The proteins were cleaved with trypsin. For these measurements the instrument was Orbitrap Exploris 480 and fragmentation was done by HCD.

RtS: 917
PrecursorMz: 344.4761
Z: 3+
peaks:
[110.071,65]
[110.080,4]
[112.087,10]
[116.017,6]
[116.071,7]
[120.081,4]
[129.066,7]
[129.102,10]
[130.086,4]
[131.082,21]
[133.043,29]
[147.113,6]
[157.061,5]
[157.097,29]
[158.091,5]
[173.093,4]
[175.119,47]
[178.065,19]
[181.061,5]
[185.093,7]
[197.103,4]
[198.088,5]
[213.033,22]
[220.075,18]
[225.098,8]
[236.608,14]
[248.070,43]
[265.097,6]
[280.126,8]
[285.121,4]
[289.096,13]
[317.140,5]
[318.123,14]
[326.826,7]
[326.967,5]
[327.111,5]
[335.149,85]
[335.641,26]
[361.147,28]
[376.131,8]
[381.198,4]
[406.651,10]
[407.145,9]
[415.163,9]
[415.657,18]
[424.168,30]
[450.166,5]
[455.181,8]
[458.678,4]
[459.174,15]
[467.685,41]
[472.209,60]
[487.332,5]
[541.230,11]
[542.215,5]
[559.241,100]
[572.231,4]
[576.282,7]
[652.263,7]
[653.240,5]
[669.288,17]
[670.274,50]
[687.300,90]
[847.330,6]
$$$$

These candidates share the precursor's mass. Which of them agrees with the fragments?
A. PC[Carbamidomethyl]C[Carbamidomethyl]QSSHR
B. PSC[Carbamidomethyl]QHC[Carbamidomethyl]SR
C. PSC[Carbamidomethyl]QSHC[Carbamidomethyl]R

Result: C, PSC[Carbamidomethyl]QSHC[Carbamidomethyl]R.

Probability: 99%
Fragment matches: 175.119 y1+, 335.149 y2+, 472.209 y3+, 236.608 y3++, 559.241 y4+, 280.126 y4++, 687.300 y5+, 847.330 y6+, 424.168 y6++, 467.685 y7++, 185.093 b2+, 158.091 y1-NH3+, 317.140 y2-H2O+, 318.123 y2-NH3+, 455.181 y3-NH3+, 541.230 y4-H2O+, 542.215 y4-NH3+, 669.288 y5-H2O+, 670.274 y5-NH3+, 335.641 y5-NH3++, 415.163 y6-H2O++, 415.657 y6-NH3++, 458.678 y7-H2O++, 459.174 y7-NH3++, 327.111 b3-H2O+, 157.097 a2+, 197.103 int(SH-CO), 220.075 int(SC[Carbamidomethyl]-CO), 225.098 int(SH), 248.070 int(SC[Carbamidomethyl]), 289.096 int(C[Carbamidomethyl]Q), 376.131 int(SC[Carbamidomethyl]Q), 110.071 Imm-H, 112.087 Imm-R-NH3, 133.043 Imm-C(cam)